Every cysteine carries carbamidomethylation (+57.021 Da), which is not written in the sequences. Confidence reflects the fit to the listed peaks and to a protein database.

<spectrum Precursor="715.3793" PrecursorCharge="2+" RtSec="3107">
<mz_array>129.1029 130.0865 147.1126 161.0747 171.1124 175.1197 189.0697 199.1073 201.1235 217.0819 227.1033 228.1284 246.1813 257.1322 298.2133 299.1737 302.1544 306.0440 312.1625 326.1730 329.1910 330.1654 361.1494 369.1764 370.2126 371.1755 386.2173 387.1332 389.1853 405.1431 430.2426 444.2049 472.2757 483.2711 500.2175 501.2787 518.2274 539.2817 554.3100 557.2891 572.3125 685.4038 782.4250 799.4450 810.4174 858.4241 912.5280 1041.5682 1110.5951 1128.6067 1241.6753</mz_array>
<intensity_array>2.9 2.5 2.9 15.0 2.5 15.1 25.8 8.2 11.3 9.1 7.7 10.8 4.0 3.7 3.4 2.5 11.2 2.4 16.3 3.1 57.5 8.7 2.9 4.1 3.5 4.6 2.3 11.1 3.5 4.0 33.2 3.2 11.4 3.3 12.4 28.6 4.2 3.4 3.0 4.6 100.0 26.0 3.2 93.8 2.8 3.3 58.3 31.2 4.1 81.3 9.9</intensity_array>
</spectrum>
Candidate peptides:
1) GMISEINIAATPGR | 0.99
Elemental formula: C60H104N18O20S
Monoisotopic mass: 1428.7395 Da
Matched intensity: 87%
Species: Brucella abortus
Observed mass: 1428.744 Da
Interpreted peaks:
161.0747 → a2
171.1124 → int. TP-CO
175.1197 → y1
189.0697 → b2
199.1073 → int. TP
201.1235 → int. IS
217.0819 → int. SE
299.1737 → int. NIA
302.1544 → b3
312.1625 → y3-NH3
329.1910 → y3
330.1654 → int. ISE
371.1755 → b4-H2O
389.1853 → b4
430.2426 → y4
483.2711 → y5-H2O
500.2175 → b5-H2O
501.2787 → y5
518.2274 → b5
554.3100 → y6-H2O
572.3125 → y6
685.4038 → y7
782.4250 → y8-NH3
799.4450 → y8
912.5280 → y9
1041.5682 → y10
1110.5951 → y11-H2O
1128.6067 → y11
1241.6753 → y12

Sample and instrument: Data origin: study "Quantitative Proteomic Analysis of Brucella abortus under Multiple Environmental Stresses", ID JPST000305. This sample is of Brucella abortus origin. Sample conditions: strain: 104-M; material: cells. Digestion was done with trypsin. The measurements were made on Q Exactive.